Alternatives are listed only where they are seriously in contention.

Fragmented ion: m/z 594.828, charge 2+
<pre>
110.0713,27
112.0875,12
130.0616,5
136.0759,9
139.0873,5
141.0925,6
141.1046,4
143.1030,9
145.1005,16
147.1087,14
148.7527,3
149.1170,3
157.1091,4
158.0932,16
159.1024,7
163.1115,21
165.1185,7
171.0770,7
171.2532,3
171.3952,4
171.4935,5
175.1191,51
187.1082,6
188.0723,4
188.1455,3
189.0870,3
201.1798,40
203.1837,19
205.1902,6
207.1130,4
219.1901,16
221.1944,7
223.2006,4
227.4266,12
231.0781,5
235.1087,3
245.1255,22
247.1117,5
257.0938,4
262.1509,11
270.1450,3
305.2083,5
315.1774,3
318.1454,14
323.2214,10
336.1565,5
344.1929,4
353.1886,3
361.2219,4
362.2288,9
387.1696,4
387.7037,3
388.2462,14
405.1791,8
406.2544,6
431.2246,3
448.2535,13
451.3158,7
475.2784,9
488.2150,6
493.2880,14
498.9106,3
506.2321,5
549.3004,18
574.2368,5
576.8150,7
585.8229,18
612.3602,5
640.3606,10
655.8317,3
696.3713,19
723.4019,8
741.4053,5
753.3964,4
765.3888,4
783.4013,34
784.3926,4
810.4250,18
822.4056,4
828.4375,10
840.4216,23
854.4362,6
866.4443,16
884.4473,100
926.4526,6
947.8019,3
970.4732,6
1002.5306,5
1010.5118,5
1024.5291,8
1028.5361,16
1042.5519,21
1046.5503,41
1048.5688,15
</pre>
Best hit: [+304.2054]-TSFTSVSR
Est. probability: 99%
Formula: C44[13C]7H85N14[15N]O17 | Residues the ladder does not order: none
Ions assigned:
mz,ion
175.1191,y1
262.1509,y2
361.2219,y3
448.2535,y4
549.3004,y5
696.3713,y6
783.4013,y7
406.2544,b1
493.2880,b2
640.3606,b3
741.4053,b4
828.4375,b5
157.1091,y1-H2O
158.0932,y1-NH3
245.1255,y2-NH3
344.1929,y3-NH3
431.2246,y4-NH3
765.3888,y7-H2O
475.2784,b2-H2O
723.4019,b4-H2O
810.4250,b5-H2O
612.3602,a3
585.8229,precursor-H2O++
318.1454,internal SFT-H2O
336.1565,internal SFT
112.0875,imm. R-NH3

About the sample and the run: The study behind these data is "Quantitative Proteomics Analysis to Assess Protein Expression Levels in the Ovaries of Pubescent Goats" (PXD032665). Biological source: Capra hircus. Sample details: strain: Anhui white goat; material: ovary; itraq mix: prepubertal and pubertal ovaries. Protease used: trypsin. Spectra from Q Exactive HF.